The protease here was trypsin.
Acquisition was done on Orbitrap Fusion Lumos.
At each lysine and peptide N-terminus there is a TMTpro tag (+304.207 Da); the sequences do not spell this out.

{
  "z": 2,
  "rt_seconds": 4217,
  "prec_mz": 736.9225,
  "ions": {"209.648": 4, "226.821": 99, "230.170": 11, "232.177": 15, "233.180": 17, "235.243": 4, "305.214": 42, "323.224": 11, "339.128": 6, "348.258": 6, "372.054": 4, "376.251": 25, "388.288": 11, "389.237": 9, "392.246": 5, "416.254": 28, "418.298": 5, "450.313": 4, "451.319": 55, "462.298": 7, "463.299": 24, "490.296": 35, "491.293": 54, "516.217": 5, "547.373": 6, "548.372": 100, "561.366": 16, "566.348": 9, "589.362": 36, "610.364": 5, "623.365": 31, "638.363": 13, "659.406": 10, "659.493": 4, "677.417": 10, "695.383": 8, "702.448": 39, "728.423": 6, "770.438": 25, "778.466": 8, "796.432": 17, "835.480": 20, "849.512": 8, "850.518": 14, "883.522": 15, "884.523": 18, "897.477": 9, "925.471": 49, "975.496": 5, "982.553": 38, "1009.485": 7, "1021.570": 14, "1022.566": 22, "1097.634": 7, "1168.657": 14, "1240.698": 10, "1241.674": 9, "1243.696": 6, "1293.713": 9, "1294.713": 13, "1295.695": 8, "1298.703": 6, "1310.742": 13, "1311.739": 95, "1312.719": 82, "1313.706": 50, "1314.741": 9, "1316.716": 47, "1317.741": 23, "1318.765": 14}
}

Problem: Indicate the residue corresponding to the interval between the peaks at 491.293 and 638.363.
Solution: gap=147.070; residue=phenylalanine (F); residue mass=147.068

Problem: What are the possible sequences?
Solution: WFGTEPK
Conf.: confident

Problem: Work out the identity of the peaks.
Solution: y2 at 548.372, y1 at 451.319, b1 at 491.293, b5 at 925.471, intact tag at 305.214, y6 at 982.553, a1 at 463.299, y5 at 835.480, b4 at 796.432, b2 at 638.363, y3 at 677.417, y3-H2O at 659.406, a5 at 897.477, y4 at 778.466, b3 at 695.383, a2 at 610.364
Probable second peptide in the scan: ANVLFGDK (2+, m/z 736.44): b2 at 490.296, y2 at 566.348, b3 at 589.362, y3 at 623.365, b4 at 702.448, y4 at 770.438, b5 at 849.512, y5 at 883.522